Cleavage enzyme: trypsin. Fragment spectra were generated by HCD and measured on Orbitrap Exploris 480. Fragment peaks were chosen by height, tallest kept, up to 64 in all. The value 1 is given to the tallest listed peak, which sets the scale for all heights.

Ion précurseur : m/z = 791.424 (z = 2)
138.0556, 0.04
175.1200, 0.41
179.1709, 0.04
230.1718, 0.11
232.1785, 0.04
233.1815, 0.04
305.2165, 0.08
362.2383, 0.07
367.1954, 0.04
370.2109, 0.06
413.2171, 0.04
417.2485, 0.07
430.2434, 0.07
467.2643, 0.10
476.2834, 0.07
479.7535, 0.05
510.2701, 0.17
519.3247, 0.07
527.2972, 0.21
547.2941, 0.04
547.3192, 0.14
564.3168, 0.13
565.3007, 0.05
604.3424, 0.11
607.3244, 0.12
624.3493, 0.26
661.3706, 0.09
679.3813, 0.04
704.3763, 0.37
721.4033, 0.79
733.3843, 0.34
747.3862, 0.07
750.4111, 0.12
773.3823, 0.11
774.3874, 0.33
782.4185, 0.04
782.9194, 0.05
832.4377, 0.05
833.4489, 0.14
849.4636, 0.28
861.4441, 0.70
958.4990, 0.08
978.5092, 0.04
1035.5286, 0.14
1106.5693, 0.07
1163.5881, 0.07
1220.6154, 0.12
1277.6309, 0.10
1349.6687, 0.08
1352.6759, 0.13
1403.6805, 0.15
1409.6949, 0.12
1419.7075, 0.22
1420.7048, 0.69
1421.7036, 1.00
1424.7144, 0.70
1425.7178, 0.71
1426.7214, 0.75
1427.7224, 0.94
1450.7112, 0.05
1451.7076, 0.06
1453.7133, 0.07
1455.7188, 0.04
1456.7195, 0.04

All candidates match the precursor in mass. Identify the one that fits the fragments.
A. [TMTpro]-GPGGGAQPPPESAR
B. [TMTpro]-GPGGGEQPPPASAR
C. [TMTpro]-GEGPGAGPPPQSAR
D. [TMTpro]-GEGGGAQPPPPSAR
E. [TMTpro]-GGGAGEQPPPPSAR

Answer E: [TMTpro]-GGGAGEQPPPPSAR. The b and y ion matches total 3 for A, 3 for B, 3 for C, 11 for D and 18 for E.

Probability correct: 99%
Peak labels: 175.12 [y1 +R], 430.24 [y4 +PSA], 527.30 [y5 +P], 624.35 [y6 +P], 721.40 [y7 +P], 849.46 [y8 +Q], 978.51 [y9 +E], 1035.53 [y10 +G], 1106.57 [y11 +A], 1163.59 [y12 +G], 1220.62 [y13 +G], 362.24 [b1 +[TMTpro]-G], 476.28 [b3 +GG], 547.32 [b4 +A], 604.34 [b5 +G], 733.38 [b6 +E], 861.44 [b7 +Q], 958.50 [b8 +P], 413.22 [y4-17], 510.27 [y5-17], 607.32 [y6-17], 704.38 [y7-17], 832.44 [y8-17], 519.32 [a4], 833.45 [a7], 782.42 [precursor-18^2], 547.29 [internal PPPPSA], 305.22 [intact tag], 782.92 [precursor-18^2 isotope]